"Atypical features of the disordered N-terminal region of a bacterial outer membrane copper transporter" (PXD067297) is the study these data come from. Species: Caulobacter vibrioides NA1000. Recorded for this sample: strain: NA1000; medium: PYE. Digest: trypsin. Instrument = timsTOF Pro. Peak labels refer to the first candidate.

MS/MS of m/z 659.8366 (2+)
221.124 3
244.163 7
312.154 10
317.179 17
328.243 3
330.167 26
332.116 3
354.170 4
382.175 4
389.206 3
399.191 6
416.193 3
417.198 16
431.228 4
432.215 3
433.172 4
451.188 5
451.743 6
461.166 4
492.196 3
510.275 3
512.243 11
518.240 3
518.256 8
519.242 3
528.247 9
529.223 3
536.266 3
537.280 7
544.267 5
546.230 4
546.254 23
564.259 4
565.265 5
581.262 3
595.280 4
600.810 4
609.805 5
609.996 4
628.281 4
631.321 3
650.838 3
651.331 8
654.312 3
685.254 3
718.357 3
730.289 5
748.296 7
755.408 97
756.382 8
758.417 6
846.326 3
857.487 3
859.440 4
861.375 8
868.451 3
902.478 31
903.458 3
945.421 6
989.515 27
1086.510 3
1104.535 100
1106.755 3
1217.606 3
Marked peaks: 244.16: y2, 312.15: b3-H2O, 330.17: b3, 389.21: a4, 399.19: b4-H2O, 417.20: b4, 451.74: y7++, 546.23: int(FPDW), 546.25: b5-H2O, 564.26: b5, 650.84: p-H2O++, 651.33: p-NH3++, 755.41: y6, 902.48: y7, 989.52: y8, 1104.54: y9, 1217.61: y10
Rank 1: TLDSFPDWLPK 99%
PTMs: none
Formula: C63H91N13O18
Monoisotopic mass: 1317.6605 Da
Mass error: -1.4 ppm
Intensity explained: 63%
Backbone bonds with an ion: 6 of 10
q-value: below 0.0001
Protein match: Protein translocase subunit SecD (secD, A0A0H3C9Q4)
Location: 32-42
Order not shown by the fragments: P6-L9, P10-K11